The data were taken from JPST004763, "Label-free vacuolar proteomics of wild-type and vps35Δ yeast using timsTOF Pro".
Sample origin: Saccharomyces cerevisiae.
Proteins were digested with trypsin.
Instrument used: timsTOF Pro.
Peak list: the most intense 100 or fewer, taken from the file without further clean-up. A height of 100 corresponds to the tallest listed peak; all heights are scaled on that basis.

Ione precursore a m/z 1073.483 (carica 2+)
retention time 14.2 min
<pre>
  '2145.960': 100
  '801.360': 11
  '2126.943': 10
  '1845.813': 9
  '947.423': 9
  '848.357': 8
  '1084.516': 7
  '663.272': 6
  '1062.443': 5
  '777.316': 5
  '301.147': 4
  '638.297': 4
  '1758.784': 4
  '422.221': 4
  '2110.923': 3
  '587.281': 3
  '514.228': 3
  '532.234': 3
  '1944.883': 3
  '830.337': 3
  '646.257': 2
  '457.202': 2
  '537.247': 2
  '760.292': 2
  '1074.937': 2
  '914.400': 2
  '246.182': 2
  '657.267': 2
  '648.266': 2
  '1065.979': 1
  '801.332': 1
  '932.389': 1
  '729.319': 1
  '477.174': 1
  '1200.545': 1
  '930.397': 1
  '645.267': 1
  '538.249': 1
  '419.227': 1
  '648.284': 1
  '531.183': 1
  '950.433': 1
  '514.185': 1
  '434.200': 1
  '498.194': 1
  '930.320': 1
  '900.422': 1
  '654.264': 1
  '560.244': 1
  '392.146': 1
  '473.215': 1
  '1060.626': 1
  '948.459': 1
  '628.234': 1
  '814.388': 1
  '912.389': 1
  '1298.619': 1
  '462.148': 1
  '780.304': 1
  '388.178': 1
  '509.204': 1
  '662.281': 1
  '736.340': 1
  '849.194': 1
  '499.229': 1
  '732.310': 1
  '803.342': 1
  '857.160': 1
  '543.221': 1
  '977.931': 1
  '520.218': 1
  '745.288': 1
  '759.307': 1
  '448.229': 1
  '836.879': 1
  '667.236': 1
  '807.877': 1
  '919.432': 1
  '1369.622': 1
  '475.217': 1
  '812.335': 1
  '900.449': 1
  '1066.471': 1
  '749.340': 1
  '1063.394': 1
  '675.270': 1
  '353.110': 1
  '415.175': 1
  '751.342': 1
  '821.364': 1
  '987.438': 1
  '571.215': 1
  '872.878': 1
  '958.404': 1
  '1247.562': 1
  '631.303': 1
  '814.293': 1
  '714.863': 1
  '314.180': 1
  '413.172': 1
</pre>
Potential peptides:
1. SNVSSGMNAVDPSVYTDTSSK - 0.99
PTMs: none
Taxon: Saccharomyces cerevisiae
Precursor neutral mass: 2144.951 Da
Ion assignments:
y4 422.221
y5 +D 537.247
y6 +T 638.297
y7 +Y 801.360
y8 +V 900.422
y10 +PS 1084.516
y12 +VD 1298.619
y13 +A 1369.622
y15++ +MN 807.877
y17 +SG 1758.784
y18 +S 1845.813
y19 +V 1944.883
b3 +SNV 301.147
b4 +S 388.178
b5 +S 475.217
b6 +G 532.234
b7 +M 663.272
b8 +N 777.316
b9 +A 848.357
b10 +V 947.423
b11 +D 1062.443
y5-NH3 520.218
y18-H2O++ 914.400
b5-H2O 457.202
b6-H2O 514.228
b7-H2O 645.267
b7-NH3 646.257
b8-H2O 759.307
b8-NH3 760.292
b9-H2O 830.337
b10-NH3 930.397
a10 919.432
prec 2145.960
y5 M+1 538.249